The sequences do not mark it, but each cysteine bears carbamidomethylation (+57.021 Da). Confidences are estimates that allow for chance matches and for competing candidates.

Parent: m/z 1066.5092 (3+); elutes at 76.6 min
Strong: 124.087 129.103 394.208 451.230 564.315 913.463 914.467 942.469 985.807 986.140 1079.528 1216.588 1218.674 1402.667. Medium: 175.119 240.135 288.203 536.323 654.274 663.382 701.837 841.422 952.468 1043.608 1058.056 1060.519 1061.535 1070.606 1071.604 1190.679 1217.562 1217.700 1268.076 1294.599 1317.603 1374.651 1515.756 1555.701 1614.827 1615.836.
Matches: {"IEHGIITNWDDMEKIWHHTFYNELR": 0.90}
Modifications: none
Elemental formula: C146H209N39O41S
Calculated mass: 3196.5189 Da
Precursor mass error: -4.1 ppm
Intensity explained: 45%
Backbone bonds with an ion: 12 of 24
Ion assignments: 175.119 (y1); 288.203 (y2); 841.422 (y6); 942.469 (y7); 1079.528 (y8); 1216.588 (y9); 1402.667 (y10); 701.837 (y10++); 1515.756 (y11); 952.468 (y14++); 1217.562 (y18++); 1268.076 (y19++); 985.807 (y23+++); 663.382 (b6); 1294.599 (b11); 1060.519 (precursor-H2O+++); 986.140 (y23+++ 13C)

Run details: The sample analysed here came from Homo sapiens. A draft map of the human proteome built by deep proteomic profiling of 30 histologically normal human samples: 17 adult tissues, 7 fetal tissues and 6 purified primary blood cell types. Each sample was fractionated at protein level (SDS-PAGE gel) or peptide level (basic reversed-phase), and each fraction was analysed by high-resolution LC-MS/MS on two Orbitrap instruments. Experimental condition: clinical group: histologically normal; time: fetal; material: gut; extract: basic reversed-phase peptide fractionation; method: basic reversed-phase fractionation, LTQ Orbitrap Elite; fraction: 02. Note that fragmentation was by HCD.